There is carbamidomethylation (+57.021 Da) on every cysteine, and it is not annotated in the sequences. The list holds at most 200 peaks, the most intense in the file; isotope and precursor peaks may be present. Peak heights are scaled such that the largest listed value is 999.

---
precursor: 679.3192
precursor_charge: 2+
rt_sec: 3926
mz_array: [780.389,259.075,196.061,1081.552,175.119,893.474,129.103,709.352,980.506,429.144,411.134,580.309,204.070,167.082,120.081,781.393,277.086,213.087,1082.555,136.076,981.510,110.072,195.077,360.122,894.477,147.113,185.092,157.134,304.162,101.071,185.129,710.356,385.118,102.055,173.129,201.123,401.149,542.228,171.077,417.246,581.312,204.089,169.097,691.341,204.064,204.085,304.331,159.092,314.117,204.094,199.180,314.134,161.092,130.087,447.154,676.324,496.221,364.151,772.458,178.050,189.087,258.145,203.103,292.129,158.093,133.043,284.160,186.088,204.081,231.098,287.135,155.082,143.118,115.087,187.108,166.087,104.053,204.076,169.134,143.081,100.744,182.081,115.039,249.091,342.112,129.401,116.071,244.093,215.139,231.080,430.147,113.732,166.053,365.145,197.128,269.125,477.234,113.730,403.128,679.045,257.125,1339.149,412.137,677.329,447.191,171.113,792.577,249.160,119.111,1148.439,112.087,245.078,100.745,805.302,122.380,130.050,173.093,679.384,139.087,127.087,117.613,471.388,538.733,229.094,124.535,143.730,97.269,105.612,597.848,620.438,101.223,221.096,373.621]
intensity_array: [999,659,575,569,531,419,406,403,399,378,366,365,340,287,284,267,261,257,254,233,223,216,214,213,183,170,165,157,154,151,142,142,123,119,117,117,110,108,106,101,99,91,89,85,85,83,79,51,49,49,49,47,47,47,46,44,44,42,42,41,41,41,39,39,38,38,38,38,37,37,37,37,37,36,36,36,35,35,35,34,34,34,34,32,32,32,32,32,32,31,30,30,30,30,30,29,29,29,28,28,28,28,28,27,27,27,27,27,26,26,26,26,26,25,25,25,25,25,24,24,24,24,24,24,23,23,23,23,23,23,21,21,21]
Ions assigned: 175.119 = y1 +R, 304.162 = y2 +E, 417.246 = y3 +I, 580.309 = y4 +Y, 709.352 = y5 +E, 780.389 = y6 +A, 893.474 = y7 +L, 980.506 = y8 +S, 1081.552 = y9 +T, 277.086 = b2 +EM(ox), 158.093 = y1-NH3, 287.135 = y2-NH3, 691.341 = y5-H2O, 213.087 = b2-CH4SO, 259.075 = b2-H2O, 314.134 = b3-CH4SO, 360.122 = b3-H2O, 447.154 = b4-H2O, 102.055 = a1, 249.091 = a2, 157.134 = internal LA-CO, 161.092 = internal TS-CO, 171.077 = internal TS-H2O, 173.129 = internal SL-CO, 185.129 = internal LA, 189.087 = internal TS, 201.123 = internal SL, 364.151 = internal AEY, 477.234 = internal LAEY, 104.053 = imm M, 112.087 = imm R-NH3, 136.076 = imm Y, 581.312 = y4 isotope, 710.356 = y5 isotope, 781.393 = y6 isotope, 894.477 = y7 isotope, 981.510 = y8 isotope, 1082.555 = y9 isotope
Putative IDs:
#1 EM(ox)TSLAEYIER	firm
PTMs: oxidation on M2
Elemental formula: C57H92N14O22S
Precursor mass error: +0.5 ppm
Explained intensity: 54%
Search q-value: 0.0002
Stretches of unproven order: E1-M2

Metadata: Enzyme: trypsin. Instrument = Q Exactive.